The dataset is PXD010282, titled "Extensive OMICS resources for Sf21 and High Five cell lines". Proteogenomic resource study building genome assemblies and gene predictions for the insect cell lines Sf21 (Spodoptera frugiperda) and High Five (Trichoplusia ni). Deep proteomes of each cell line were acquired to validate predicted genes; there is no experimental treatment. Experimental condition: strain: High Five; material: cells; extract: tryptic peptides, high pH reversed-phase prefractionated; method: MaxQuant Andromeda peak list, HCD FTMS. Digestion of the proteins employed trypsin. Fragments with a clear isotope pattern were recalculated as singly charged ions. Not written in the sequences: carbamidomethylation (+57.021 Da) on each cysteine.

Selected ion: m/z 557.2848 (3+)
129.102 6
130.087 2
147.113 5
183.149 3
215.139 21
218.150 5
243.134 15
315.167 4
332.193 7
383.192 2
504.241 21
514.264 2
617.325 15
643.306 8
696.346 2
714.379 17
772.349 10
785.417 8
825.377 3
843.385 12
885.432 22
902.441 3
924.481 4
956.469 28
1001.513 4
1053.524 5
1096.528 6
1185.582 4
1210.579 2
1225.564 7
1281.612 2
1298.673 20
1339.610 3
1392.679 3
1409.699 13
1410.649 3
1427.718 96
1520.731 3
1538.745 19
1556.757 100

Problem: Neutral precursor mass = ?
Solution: (m/z − 1.00728) × 3 = 1668.833 Da.

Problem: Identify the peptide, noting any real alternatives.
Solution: IEEIREDAPLGDNAK [0.99]

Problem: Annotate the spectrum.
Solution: y1-H2O+ = 129.102; y1-NH3+ = 130.087; y1+ = 147.113; a2+ = 215.139; y2+ = 218.150; b2+ = 243.134; y3-NH3+ = 315.167; y3+ = 332.193; internal PLGD = 383.192; y5+ = 504.241; internal IRED = 514.264; y6+ = 617.325; y7+ = 714.379; y8+ = 785.417; b7+ = 885.432; b8+ = 956.469; b9+ = 1053.524; y11+ = 1185.582; y12+ = 1298.673; y13-H2O+ = 1409.699; y13+ = 1427.718; y14-H2O+ = 1538.745; y14+ = 1556.757

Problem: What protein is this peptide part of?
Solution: Metal transporter CNNM4-like (LOC113505583, A0A7E5WVI5, Trichoplusia ni), residues 881 to 895.

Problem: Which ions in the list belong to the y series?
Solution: y1, y2, y3, y5, y6, y7, y8, y11, y12, y13 and y14.